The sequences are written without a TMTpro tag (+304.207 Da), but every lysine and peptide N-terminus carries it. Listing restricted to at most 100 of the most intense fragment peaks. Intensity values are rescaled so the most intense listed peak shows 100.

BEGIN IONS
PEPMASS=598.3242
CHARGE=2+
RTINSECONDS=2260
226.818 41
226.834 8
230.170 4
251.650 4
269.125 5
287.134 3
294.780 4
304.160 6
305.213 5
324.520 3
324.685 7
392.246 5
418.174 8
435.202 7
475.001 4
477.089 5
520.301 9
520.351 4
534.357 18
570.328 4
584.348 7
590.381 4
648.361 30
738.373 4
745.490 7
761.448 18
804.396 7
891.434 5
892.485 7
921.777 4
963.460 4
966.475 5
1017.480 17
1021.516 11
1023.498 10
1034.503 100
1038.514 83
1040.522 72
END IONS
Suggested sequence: SQQLMER
Est. probability: 0.99
Mods: only the fixed ones | Share of listed intensity explained: 21% | Bond coverage: 6 of 6 | Protein: Acriflavin resistance protein (acrD, Q6MNU1) | Position in protein: 691-697 | Organism: Bdellovibrio bacteriovorus | Observed mass: 1194.634 Da | Residues the ladder does not order: none
Peak annotations:
- 304.160: y2
- 435.202: y3
- 804.396: y6
- 392.246: b1
- 520.301: b2
- 648.361: b3
- 761.448: b4
- 892.485: b5
- 1021.516: b6
- 287.134: y2-NH3
- 418.174: y3-NH3
- 305.213: whole tag

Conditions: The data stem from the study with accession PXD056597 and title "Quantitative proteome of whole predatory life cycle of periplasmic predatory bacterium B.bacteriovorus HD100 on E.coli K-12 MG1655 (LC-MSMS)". Species sampled: Bdellovibrio bacteriovorus HD100. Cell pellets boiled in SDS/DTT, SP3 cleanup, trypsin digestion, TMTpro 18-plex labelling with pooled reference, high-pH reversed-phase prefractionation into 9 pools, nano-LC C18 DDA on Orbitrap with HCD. The sample: strain: HD100 and K-12 MG1655; material: cell pellet; genotype: wild type; medium: Ca/HEPES buffer. The protein sample was treated with trypsin for digestion. Source instrument: Orbitrap Fusion Lumos.